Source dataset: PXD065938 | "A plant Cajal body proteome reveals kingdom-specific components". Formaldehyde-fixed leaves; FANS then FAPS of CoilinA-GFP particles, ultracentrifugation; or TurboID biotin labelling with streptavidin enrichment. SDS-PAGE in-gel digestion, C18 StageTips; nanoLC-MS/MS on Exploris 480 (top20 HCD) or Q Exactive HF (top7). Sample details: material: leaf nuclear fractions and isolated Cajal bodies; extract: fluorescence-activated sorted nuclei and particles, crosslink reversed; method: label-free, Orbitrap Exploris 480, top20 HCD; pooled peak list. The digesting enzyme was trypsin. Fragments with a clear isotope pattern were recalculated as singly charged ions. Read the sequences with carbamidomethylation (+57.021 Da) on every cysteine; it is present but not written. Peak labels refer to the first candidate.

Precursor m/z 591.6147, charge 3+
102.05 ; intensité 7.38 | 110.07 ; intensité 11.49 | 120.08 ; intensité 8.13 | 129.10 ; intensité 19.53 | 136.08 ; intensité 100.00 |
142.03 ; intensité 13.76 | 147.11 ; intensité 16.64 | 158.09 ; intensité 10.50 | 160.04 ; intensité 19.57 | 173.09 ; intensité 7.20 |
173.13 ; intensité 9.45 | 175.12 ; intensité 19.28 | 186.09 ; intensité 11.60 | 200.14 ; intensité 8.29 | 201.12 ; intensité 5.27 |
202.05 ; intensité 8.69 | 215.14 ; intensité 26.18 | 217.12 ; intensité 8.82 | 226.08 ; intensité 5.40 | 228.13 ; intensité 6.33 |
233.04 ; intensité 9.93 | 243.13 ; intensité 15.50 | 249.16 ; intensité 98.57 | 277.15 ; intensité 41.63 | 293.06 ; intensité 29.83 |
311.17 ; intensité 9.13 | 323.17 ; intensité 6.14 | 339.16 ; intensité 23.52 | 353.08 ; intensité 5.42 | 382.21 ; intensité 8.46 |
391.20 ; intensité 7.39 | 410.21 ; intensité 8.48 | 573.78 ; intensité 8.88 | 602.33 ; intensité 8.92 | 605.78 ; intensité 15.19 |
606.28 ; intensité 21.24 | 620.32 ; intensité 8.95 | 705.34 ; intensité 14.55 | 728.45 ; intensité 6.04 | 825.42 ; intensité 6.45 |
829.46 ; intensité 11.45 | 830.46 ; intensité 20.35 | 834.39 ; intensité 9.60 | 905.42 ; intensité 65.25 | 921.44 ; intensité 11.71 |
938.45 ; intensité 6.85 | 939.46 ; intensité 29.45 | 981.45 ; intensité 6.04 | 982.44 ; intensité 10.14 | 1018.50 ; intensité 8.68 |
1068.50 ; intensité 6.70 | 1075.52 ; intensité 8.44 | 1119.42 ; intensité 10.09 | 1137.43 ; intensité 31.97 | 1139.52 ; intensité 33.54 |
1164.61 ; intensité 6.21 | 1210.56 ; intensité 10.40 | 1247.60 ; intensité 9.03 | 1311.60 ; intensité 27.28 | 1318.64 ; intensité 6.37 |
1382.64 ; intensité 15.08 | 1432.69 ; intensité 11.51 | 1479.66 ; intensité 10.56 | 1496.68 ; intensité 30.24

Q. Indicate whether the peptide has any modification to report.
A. Yes, this peptide has oxidation on M12.

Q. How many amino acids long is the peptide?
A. 15 residues.

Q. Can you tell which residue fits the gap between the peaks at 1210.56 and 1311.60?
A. That is a gap of 101.04, so it matches threonine (T) (residue mass 101.05).

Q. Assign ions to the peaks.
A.
- 175.12: y1 +R
- 981.45: y7
- 1139.52: y9 +GT
- 1210.56: y10 +A
- 605.78: y10++
- 1311.60: y11 +T
- 1382.64: y12 +A
- 1496.68: y13 +N
- 277.15: b2 +YL
- 391.20: b3 +N
- 158.09: y1-NH3
- 200.14: y3-NH3++
- 1018.50: y8-CH4SO
- 1075.52: y9-CH4SO
- 573.78: y10-CH4SO++
- 1247.60: y11-CH4SO
- 1318.64: y12-CH4SO
- 1432.69: y13-CH4SO
- 1479.66: y13-NH3
- 249.16: a2
- 173.09: internal-AT
- 186.09: internal-NA
- 228.13: internal-LN
- 102.05: E immonium
- 136.08: Y immonium

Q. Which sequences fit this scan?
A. YLNATAGTCEEM(+15.99)IKR
Confidence: 99%
Could also be: none found

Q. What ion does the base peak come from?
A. Peak at m/z 136.08, assigned Y immonium: the immonium ion of tyrosine.

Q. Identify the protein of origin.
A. Ribulose bisphosphate carboxylase large chain (rbcL, Q3C1J4, Nicotiana sylvestris), residues 239 to 253.